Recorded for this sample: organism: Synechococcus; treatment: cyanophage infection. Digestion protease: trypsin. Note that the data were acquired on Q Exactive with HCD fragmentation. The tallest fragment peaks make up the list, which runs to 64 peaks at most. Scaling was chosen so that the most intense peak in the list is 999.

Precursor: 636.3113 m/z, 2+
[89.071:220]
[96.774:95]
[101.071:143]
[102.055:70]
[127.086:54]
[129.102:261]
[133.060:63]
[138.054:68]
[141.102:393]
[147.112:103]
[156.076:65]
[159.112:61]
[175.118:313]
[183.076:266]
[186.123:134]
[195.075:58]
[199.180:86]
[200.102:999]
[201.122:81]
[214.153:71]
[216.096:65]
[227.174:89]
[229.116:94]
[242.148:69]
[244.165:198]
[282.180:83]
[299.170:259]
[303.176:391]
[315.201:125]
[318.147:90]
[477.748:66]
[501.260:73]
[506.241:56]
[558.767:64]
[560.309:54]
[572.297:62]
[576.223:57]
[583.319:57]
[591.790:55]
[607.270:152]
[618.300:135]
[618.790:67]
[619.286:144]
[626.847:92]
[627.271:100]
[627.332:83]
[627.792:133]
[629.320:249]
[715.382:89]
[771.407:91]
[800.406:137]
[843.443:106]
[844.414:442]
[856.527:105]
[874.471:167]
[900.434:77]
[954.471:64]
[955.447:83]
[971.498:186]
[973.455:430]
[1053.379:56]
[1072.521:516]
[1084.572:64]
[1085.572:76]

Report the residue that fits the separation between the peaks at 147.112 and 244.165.
A residue mass of 97.053, that of proline (P), matches the observed gap of 97.053.

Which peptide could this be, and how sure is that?
AQVESQGAADAPK (confidence 0.99)

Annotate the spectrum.
147.112 y1 | 244.165 y2 | 315.201 y3 | 501.260 y5 | 572.297 y6 | 629.320 y7 | 844.414 y9 | 973.455 y10 | 1072.521 y11 | 200.102 b2 | 299.170 b3 | 129.102 y1-H2O | 955.447 y10-H2O | 591.790 y12-H2O++ | 183.076 b2-NH3 | 627.792 precursor-NH3++ | 201.122 VE-CO internal | 216.096 SQ internal | 229.116 VE internal | 101.071 immonium Q | 102.055 immonium E